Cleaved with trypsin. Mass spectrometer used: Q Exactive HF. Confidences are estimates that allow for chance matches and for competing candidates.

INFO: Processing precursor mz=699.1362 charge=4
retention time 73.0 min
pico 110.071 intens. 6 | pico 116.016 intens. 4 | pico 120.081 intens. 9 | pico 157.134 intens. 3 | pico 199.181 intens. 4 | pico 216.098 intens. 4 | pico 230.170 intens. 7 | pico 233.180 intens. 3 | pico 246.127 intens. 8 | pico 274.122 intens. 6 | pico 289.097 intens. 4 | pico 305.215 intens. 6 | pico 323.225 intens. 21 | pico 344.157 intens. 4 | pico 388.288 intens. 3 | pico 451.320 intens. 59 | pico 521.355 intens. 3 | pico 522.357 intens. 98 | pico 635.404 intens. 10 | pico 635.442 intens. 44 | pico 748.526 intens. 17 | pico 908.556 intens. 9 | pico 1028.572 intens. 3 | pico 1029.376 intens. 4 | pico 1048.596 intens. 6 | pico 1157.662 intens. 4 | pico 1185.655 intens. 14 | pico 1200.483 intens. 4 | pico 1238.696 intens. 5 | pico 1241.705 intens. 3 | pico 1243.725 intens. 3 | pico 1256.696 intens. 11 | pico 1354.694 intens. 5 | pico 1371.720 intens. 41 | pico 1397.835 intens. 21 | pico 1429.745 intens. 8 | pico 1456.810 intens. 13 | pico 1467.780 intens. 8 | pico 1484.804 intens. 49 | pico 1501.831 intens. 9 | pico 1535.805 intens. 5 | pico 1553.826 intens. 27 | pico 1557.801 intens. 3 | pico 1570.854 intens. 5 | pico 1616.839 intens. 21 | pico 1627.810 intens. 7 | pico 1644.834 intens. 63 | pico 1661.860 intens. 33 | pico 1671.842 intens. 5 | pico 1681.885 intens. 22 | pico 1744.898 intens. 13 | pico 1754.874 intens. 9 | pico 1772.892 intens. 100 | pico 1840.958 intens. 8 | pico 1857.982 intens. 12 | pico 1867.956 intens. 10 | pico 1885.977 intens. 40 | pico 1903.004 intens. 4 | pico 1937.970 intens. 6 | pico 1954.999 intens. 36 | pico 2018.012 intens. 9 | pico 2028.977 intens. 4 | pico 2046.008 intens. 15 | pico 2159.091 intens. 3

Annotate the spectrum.
y1 +K[TMTpro] 451.320 | y2 +A 522.357 | y3 +L 635.442 | y4 +L 748.526 | y5 +C[Carbamidomethyl] 908.556 | b7 1048.596 | b8 +H 1185.655 | b9 +A 1256.696 | b10 +D 1371.720 | b11 +L 1484.804 | b12 +C[Carbamidomethyl] 1644.834 | b13 +Q 1772.892 | b14 +L 1885.977 | b15 +C[Carbamidomethyl] 2046.008 | b16 +L 2159.091 | b10-NH3 1354.694 | b11-NH3 1467.780 | b12-NH3 1627.810 | b13-H2O 1754.874 | b14-H2O 1867.956 | b15-NH3 2028.977 | a8 1157.662 | a11 1456.810 | a12 1616.839 | a13 1744.898 | a14 1857.982 | a15 2018.012 | LC[Carbamidomethyl]-CO internal 246.127 | LC[Carbamidomethyl] internal 274.122 | C[Carbamidomethyl]Q internal 289.097 | imm H 110.071 | cleaved tag 305.215

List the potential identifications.
[TMTpro]-TNQLTSVHADLC[Carbamidomethyl]QLC[Carbamidomethyl]LLAK[TMTpro], near certain

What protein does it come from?
COP9 signalosome complex subunit 3 (Cops3, Q68FW9), residues 135 to 153.

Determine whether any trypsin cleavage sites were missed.
It has none.

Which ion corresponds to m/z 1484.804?
The ion observed at m/z 1484.804 is b11. It represents the first 11 residues (TNQLTSVHADL), charge 1+.